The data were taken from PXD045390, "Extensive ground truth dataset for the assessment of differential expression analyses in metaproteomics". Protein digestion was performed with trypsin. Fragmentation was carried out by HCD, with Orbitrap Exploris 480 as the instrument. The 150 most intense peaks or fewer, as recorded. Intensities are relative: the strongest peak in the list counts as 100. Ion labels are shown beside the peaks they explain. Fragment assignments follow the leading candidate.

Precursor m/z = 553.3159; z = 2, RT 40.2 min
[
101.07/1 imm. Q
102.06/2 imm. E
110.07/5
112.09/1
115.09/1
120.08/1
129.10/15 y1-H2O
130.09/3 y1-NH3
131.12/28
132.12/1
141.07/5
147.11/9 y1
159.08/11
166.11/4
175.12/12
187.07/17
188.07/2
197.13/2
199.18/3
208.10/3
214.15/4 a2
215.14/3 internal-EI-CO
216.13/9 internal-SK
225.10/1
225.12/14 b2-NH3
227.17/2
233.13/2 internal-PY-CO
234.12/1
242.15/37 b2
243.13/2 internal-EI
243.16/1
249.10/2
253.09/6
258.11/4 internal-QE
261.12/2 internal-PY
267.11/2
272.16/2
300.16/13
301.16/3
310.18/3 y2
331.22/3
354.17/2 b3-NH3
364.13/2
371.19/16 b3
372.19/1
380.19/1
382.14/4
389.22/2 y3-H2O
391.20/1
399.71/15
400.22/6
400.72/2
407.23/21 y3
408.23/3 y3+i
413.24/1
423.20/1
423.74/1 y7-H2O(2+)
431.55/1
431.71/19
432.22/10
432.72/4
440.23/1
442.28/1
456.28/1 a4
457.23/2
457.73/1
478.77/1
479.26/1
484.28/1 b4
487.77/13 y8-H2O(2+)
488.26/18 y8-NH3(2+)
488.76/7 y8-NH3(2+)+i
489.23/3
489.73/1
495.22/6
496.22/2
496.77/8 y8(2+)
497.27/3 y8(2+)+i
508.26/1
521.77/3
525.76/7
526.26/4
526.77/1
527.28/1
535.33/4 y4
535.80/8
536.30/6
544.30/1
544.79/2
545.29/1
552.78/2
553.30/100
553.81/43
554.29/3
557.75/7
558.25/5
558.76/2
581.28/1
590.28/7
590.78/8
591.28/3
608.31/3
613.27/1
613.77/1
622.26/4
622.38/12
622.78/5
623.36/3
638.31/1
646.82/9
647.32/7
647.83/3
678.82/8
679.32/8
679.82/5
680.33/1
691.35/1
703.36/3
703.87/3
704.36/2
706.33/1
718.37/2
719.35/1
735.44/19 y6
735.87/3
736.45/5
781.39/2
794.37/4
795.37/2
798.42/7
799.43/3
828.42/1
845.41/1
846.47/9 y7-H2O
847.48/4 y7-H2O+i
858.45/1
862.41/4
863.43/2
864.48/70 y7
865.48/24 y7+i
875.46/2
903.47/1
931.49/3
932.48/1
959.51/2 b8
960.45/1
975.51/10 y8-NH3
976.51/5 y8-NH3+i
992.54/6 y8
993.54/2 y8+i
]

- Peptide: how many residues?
  Peptide length = 9 residues.

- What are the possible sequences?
  LQEISKPYK
ID confidence: 99%
Looks chimeric with: GEILEHDPM[Oxidation]ASERR, 3+, precursor 552.60. Ions: y1 175.12, b2 187.07, b3 300.16, y2 331.22, b4 413.24, b7 794.37, y7 862.41